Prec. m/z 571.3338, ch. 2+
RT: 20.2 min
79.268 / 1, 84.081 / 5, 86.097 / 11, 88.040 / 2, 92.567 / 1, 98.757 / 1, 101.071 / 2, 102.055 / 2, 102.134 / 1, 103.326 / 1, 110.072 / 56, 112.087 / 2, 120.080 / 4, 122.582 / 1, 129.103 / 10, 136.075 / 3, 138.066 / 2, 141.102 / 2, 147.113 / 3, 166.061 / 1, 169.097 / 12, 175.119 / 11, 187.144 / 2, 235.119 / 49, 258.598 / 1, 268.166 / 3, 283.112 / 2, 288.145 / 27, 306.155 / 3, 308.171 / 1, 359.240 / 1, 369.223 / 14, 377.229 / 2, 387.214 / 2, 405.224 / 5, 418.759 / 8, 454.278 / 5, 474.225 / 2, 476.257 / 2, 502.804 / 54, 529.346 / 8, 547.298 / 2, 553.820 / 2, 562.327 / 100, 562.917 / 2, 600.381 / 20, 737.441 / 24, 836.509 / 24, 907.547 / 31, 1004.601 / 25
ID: HPAVHAGILAR (99%)
PTMs: none
Precursor mass error: +1.3 ppm
Matched intensity: 90%
Bond coverage: 8 of 10
Source protein: Bifunctional purine biosynthesis protein ATIC (ATIC, P31939)
Protein positions: 69-79
Organism: Homo sapiens
Observed mass: 1140.653 Da
Assignments:
ion	m/z
imm. L/I	86.097
imm. H	110.072
imm. R-NH3	112.087
internal-PA-CO	141.102
internal-PA	169.097
y1	175.119
b2	235.119
internal-PAV	268.166
b3-H2O	288.145
b3	306.155
internal-AVH	308.171
y3	359.240
y7++	369.223
a4	377.229
b4-H2O	387.214
b4	405.224
y8++	418.759
y9++	454.278
y10++	502.804
y5	529.346
precursor-H2O++	562.327
y6	600.381
y7	737.441
y8	836.509
y9	907.547
y10	1004.601

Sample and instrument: The sample comes from Homo sapiens. The sample: run type: fraction series; strain: Hep3B; material: cells; health: hepatocellular carcinoma; method: Q Exactive, data-dependent LC-MS/MS; fraction: fraction 13. Precursor fragmentation: HCD.